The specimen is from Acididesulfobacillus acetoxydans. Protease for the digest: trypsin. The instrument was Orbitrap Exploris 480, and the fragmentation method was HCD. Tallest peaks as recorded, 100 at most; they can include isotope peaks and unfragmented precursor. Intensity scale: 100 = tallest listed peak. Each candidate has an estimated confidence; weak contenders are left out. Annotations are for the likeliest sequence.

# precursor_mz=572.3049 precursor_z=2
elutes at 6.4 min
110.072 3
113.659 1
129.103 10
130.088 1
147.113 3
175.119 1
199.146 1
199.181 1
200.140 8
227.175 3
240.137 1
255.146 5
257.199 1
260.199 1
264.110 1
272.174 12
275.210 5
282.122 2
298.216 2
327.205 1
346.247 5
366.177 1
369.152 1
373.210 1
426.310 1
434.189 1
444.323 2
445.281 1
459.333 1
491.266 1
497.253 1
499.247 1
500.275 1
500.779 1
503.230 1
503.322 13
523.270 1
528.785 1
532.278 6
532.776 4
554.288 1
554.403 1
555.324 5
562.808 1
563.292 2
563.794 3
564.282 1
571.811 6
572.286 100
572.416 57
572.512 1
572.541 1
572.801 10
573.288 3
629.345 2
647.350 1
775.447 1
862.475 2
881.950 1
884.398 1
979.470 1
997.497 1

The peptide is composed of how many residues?
Residues: 10.

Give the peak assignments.
147.113 is y1+ +K, 260.199 is y2+ +I, 445.281 is y4+ +AN, 647.350 is y5+ +W(+15.99), 775.447 is y6+ +K, 862.475 is y7+ +S, 500.275 is y8++ +H, 528.785 is y9++ +G, 282.122 is b3+ +SGH, 369.152 is b4+ +S, 497.253 is b5+ +K, 884.398 is b8+ +W(+15.99)AN, 997.497 is b9+ +I, 499.247 is b9++, 129.103 is y1-H2O+, 130.088 is y1-NH3+, 491.266 is y8-H2O++, 264.110 is b3-H2O+, 434.189 is b8-NH3++, 979.470 is b9-H2O+, 563.292 is p-H2O++, 563.794 is p-NH3++, 110.072 is imm H, 500.779 is y8++ iso1

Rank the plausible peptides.
SGHSKW(+15.99)ANIK
Chance of being right: 0.90